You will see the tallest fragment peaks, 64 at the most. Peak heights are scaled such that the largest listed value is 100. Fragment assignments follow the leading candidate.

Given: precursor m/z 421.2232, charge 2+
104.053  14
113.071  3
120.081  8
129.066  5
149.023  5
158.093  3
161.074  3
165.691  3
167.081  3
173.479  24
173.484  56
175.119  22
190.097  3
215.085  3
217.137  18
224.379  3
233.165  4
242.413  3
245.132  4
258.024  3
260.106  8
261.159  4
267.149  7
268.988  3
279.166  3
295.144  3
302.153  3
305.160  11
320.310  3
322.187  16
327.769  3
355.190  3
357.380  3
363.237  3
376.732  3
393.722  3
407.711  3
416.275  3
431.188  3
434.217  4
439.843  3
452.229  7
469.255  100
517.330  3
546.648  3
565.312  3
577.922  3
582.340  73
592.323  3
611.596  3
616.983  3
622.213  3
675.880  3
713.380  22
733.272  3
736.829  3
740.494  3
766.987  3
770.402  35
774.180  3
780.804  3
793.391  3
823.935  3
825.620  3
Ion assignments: 175.119 [y1+ +R]; 322.187 [y2+ +F]; 469.255 [y3+ +F]; 582.340 [y4+ +I]; 713.380 [y5+ +M]; 770.402 [y6+ +G]; 129.066 [b2+ +AG]; 260.106 [b3+ +M]; 158.093 [y1-NH3+]; 305.160 [y2-NH3+]; 452.229 [y3-NH3+]; 565.312 [y4-NH3+]; 217.137 [internal MI-CO]; 233.165 [internal IF-CO]; 245.132 [internal MI]; 261.159 [internal IF]; 267.149 [internal FF-CO]; 295.144 [internal FF]; 302.153 [internal GMI]; 104.053 [imm M]; 120.081 [imm F]
First choice: AGMIFFR 99%
PTMs: none; Monoisotopic mass: 840.4316 Da; Backbone bonds with an ion: 6 of 6; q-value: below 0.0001; Protein match: Serine hydroxymethyltransferase (CHLRE_06g293950v5, A0A2K3DQH9); Order taken from the database: none

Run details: The biological material was derived from Chlamydomonas reinhardtii. Sample conditions: material: soluble secretome of mating gametes; extract: SDS-PAGE gel slice, tryptic digest. Digest: trypsin. Data were collected with HCD fragmentation on Orbitrap Fusion.